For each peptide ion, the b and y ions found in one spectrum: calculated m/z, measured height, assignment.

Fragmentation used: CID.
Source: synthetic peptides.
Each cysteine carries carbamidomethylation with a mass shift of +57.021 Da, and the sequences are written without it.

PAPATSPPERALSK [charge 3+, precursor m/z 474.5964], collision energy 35
169.097 10 b2
449.261 2 y8(2+)
492.777 1 y9(2+)
543.301 4 y10(2+)
578.820 4 y11(2+)
627.346 100 y12(2+)
662.865 4 y13(2+)

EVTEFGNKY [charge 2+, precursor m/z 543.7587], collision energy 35
182.081 39 y1
229.118 12 b2
310.176 13 y2
330.166 4 b3
379.179 3 y6(2+)
424.219 18 y3
429.703 34 y7(2+)
453.222 18 b8(2+)
459.209 8 b4
479.237 2 y8(2+)
481.241 100 y4
606.277 9 b5
628.309 96 y5
663.298 3 b6
757.352 23 y6
777.341 5 b7
858.399 55 y7
905.436 33 b8

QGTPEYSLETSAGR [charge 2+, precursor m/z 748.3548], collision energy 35
232.140 4 y2
287.135 10 b3
303.178 5 y3
367.196 2 y7(2+)
390.210 21 y4
491.257 28 y5
492.243 6 y9(2+)
513.230 2 b5
605.291 75 y11(2+)
620.300 29 y6
655.815 19 y12(2+)
676.294 4 b6
684.326 4 y13(2+)
733.384 18 y7
820.416 53 y8
876.410 2 b8
983.479 39 y9
1005.452 4 b9
1106.500 2 b10
1112.522 5 y10
1193.532 1 b11
1209.575 100 y11
1264.569 2 b12
1310.622 4 y12

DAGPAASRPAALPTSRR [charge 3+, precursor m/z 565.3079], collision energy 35
175.119 7 y1
187.071 4 b2
308.680 41 y5(2+)
365.222 11 y6(2+)
418.252 7 y3
483.220 15 b6
484.785 100 y9(2+)
519.300 7 y4
539.786 7 b12(2+)
606.352 19 y11(2+)
616.353 41 y5
641.871 26 y12(2+)
677.389 11 y13(2+)
726.353 22 b8
754.426 33 y15(2+)
760.402 26 b16(2+)
965.480 11 b11
1078.564 15 b12

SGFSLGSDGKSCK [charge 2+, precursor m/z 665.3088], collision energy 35
292.129 6 b3
307.143 3 y2
379.161 6 b4
394.175 12 y3
419.690 3 y8(2+)
476.232 5 y9(2+)
492.245 6 b5
519.748 28 y10(2+)
522.270 2 y4
549.267 2 b6
579.292 28 y5
592.256 2 b12(2+)
593.282 24 y11(2+)
621.793 7 y12(2+)
636.299 2 b7
694.319 10 y6
751.326 9 b8
781.351 19 y7
838.372 100 y8
936.442 6 b10
951.456 22 y9
1023.474 5 b11
1038.488 18 y10
1183.505 8 b12

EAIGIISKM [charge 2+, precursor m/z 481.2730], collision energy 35
150.058 13 y1
201.087 6 b2
278.153 23 y2
296.180 13 y5(2+)
314.171 92 b3
324.691 6 y6(2+)
365.185 40 y3
371.193 4 b4
381.233 11 y7(2+)
406.747 17 b8(2+)
591.353 6 y5
597.361 6 b6
648.375 100 y6
684.393 4 b7
761.459 6 y7
812.488 30 b8

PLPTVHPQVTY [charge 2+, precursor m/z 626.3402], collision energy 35
182.081 2 y1
211.144 19 b2
283.129 8 y2
409.245 2 b4
422.222 2 y7(2+)
435.745 5 b8(2+)
485.279 9 b9(2+)
508.313 5 b5
510.256 2 y4
521.272 44 y9(2+)
535.803 28 b10(2+)
577.814 3 y10(2+)
607.309 28 y5
645.372 22 b6
744.367 13 y6
843.436 3 y7
870.483 2 b8
944.484 2 y8
969.552 11 b9
1041.536 100 y9
1070.599 4 b10

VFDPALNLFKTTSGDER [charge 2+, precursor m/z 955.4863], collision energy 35
304.162 9 y2
563.242 2 y5
643.345 3 b6
664.290 4 y6
690.859 2 y12(2+)
757.388 2 b7
765.337 14 y7
774.904 100 y14(2+)
832.418 9 y15(2+)
870.472 4 b8
893.432 8 y8
905.952 1 y16(2+)
1017.540 2 b9
1040.501 12 y9
1153.585 5 y10
1246.683 5 b11
1267.628 9 y11
1380.712 2 y12
1548.802 2 y14
1606.811 10 b15

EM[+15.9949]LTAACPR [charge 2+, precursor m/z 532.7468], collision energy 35
175.119 3 y1
272.172 51 y2
277.085 8 b2
390.169 6 b3
394.708 9 y7(2+)
432.202 89 y3
468.225 1 y8(2+)
491.217 6 b4
503.239 100 y4
562.254 3 b5
574.277 80 y5
633.291 6 b6
675.324 51 y6
788.408 33 y7
793.322 4 b7
890.375 2 b8